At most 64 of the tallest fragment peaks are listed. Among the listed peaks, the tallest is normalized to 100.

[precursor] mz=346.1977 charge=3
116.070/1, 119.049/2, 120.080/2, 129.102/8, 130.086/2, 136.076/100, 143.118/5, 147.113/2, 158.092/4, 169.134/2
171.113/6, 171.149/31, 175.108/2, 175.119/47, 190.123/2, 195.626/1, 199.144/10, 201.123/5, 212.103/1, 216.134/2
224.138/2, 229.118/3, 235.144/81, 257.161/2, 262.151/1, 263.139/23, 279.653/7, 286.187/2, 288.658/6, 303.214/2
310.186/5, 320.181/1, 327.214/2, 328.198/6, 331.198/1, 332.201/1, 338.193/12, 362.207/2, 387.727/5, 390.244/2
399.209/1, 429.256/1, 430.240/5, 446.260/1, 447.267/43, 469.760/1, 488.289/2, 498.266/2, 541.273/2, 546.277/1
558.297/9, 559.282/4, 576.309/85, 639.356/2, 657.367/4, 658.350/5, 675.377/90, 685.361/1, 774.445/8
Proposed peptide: VYVVEGSKR [99%]
Modified residues: none
Molecular formula: C46H77N13O14
Mass error: -0.0 ppm
Matched intensity: 90%
Organism: Homo sapiens
Measured neutral mass: 1035.571 Da
Residues whose order the peaks leave open: V1-Y2
Marked peaks:
m/z 175.119: y1
m/z 303.214: y2
m/z 390.244: y3
m/z 195.626: y3(2+)
m/z 447.267: y4
m/z 224.138: y4(2+)
m/z 576.309: y5
m/z 288.658: y5(2+)
m/z 675.377: y6
m/z 338.193: y6(2+)
m/z 774.445: y7
m/z 387.727: y7(2+)
m/z 263.139: b2
m/z 362.207: b3
m/z 158.092: y1-NH3
m/z 286.187: y2-NH3
m/z 429.256: y4-H2O
m/z 430.240: y4-NH3
m/z 558.297: y5-H2O
m/z 559.282: y5-NH3
m/z 279.653: y5-H2O(2+)
m/z 657.367: y6-H2O
m/z 658.350: y6-NH3
m/z 235.144: a2
m/z 171.149: int. VV-CO
m/z 199.144: int. VV
m/z 201.123: int. VE-CO
m/z 216.134: int. SK
m/z 229.118: int. VE
m/z 136.076: immonium Y

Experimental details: This sample is of Homo sapiens origin. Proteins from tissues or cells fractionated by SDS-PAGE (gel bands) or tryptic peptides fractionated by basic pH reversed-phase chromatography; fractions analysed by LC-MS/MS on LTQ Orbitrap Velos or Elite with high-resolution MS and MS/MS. Sample details: clinical group: histologically normal; time: adult; material: gallbladder; extract: basic reversed-phase peptide fractionation; method: basic reversed-phase fractionation, LTQ Orbitrap Elite; fraction: 23. Cleavage enzyme: trypsin. Fragmentation technique: HCD.